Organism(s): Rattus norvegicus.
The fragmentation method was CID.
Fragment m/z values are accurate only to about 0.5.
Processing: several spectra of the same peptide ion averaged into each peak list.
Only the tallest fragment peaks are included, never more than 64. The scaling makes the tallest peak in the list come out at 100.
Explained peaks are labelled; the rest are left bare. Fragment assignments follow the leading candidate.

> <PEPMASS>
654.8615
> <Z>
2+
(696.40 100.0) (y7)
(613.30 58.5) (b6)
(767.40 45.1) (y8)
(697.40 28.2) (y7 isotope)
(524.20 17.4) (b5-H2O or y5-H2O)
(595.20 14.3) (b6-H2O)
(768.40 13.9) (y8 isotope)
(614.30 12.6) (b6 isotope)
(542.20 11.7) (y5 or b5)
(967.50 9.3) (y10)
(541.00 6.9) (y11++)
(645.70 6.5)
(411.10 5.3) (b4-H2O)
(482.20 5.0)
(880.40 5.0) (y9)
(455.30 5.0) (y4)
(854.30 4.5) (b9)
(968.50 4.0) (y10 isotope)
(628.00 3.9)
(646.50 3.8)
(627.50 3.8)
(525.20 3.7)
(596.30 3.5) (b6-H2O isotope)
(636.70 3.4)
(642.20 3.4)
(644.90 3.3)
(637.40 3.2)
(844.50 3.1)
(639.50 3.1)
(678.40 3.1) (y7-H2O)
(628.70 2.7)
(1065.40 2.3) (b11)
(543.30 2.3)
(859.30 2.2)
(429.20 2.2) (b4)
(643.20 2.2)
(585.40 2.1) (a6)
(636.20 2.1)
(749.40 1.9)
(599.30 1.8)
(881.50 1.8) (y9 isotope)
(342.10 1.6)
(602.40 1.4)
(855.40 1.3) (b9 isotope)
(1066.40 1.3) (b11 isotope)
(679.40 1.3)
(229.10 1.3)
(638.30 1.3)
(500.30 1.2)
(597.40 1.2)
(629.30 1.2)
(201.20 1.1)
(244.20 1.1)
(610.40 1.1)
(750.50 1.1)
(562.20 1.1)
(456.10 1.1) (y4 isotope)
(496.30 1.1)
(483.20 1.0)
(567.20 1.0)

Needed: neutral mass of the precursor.
Result 1307.708 Da; calc: (m/z − 1.00728) × 2.

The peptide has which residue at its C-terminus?
K (lysine).

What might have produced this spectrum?
DIISLAPGSPNPK, 0.99

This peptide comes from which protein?
Kynurenine/alpha-aminoadipate aminotransferase, mitochondrial (Aadat, Q64602), residues 32 to 44.